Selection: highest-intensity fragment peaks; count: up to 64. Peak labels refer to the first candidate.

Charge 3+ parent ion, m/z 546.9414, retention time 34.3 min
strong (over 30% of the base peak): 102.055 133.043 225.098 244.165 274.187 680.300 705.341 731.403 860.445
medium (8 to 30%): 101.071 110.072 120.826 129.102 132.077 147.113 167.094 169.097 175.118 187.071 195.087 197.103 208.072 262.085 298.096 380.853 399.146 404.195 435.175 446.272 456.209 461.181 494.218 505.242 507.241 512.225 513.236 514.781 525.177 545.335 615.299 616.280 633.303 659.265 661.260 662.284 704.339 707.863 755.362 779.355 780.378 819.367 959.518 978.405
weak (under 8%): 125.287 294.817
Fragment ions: {"y1": 147.113, "y3": 446.272, "y4": 545.335, "y6": 731.403, "y7": 860.445, "y8": 959.518, "y13++": 707.863, "b2": 225.098, "b7": 680.300, "y1-H2O": 129.102, "y11-NH3++": 615.299, "b7-H2O": 662.284, "a2": 197.103, "PAGTE internal": 456.209, "E immonium": 102.055, "H immonium": 110.072}
Shortlist:
* SHPAGTEVEGEVK(+57.02)NK, probability 75%
* anything else, probability 25%
Neutral mass: 1637.802 Da

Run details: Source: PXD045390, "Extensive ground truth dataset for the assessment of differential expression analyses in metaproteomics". Enzyme: trypsin. The instrument in this experiment was Orbitrap Exploris 480; ions were fragmented by HCD.